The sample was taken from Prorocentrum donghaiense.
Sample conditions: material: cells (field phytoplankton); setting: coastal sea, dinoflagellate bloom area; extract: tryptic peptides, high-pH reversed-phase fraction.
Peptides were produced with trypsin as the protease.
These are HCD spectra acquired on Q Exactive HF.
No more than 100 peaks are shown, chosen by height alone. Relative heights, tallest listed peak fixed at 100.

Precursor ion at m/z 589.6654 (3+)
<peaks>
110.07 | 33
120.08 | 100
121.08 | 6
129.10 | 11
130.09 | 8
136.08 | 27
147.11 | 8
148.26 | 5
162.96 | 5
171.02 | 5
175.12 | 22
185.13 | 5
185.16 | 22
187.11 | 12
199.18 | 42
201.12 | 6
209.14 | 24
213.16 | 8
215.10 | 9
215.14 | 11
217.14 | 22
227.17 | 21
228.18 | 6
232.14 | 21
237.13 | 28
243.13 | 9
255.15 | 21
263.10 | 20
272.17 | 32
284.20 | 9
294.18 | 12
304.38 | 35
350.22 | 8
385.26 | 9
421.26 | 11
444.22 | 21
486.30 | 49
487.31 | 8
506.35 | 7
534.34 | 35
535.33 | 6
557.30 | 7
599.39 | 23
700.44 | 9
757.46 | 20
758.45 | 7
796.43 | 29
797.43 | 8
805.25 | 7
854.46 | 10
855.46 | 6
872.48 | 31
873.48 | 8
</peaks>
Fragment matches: imm. H (110.07), imm. F (120.08), imm. F isotope (121.08), y1 (175.12), int(LA) (185.13), int(VL-CO) (185.16), int(DV-CO) (187.11), a2 (209.14), int(VL) (213.16), int(DV) (215.10), int(TL) (215.14), b2 (237.13), y2-NH3 (255.15), int(FD) (263.10), y2 (272.17), int(VLA) (284.20), b3 (350.22), y3 (385.26), b4 (421.26), y4 (486.30), y4 isotope (487.31), a5 (506.35), b5 (534.34), b5 isotope (535.33), y5 (599.39), y6 (700.44), y7 (757.46), b7 (796.43), b7 isotope (797.43), y8 (872.48), y8 isotope (873.48)
Possible sequences:
  HVLALFDVDGTLTIPR	0.99
Calculated monoisotopic mass: 1765.9727 Da
Precursor mass error: +1.0 ppm
Share of listed intensity explained: 67%
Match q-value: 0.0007
From protein: Phosphomannomutase (PCOR1329_LOCUS83567, A0ABN9Y8Q8)
Protein positions: 7-22
Precursor neutral mass: 1765.974 Da